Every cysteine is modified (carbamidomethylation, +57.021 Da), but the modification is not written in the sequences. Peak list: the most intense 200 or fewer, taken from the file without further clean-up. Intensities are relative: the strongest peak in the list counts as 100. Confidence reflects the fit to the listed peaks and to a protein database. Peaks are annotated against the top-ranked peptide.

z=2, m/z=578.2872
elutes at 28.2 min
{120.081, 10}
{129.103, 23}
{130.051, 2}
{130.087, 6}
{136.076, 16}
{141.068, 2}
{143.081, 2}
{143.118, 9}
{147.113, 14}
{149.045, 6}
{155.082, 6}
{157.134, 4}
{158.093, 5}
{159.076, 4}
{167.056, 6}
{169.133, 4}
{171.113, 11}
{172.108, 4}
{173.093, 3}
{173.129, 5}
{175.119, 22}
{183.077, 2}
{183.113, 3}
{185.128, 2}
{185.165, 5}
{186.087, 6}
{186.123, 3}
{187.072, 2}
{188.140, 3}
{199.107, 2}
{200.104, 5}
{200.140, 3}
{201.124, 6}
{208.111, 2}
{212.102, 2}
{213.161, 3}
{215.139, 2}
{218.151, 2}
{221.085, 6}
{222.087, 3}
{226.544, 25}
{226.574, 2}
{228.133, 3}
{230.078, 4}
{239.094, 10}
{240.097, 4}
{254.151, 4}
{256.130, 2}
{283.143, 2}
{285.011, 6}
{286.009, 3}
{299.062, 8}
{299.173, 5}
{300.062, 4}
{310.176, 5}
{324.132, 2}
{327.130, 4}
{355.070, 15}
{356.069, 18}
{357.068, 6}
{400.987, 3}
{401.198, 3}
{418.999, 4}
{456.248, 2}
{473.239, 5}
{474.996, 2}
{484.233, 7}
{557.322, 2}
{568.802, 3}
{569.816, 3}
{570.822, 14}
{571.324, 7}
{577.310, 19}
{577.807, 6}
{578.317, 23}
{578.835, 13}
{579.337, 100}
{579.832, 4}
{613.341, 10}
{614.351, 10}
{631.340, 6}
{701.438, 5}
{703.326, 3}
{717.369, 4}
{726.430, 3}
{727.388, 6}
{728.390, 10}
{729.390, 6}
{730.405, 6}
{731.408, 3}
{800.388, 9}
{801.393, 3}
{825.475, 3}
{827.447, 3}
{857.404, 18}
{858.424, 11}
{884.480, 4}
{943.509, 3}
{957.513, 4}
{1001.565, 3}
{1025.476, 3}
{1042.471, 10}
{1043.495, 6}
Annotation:
147.113: y_1 +K
310.176: y_2 +Y
473.239: y_3 +Y
703.326: y_5 +TE
800.388: y_6 +P
857.404: y_7 +G
1042.471: y_9 +GQ
171.113: b_2 +LG
299.173: b_3 +Q
129.103: y_1-H2O
130.087: y_1-NH3
484.233: y_8-H2O 2+
1025.476: y_9-NH3
143.118: a_2
256.130: internal GPT
136.076: imm(Y)
801.393: y_6 13C
Putative peptide: LGQGPTEYYK
Estimated probability: 99%
Modifications: none
Precursor mass error: -0.8 ppm
Intensity explained: 20%
Observed mass: 1154.560 Da

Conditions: Proteins run on SDS-PAGE (short or long migration), excised from a single band, with or without cysteine reduction/alkylation, trypsin digestion; Orbitrap Exploris 480 data-dependent acquisition. Conditions of this sample: material: tomb wall material. Digested with trypsin. Recorded on Orbitrap Exploris 480.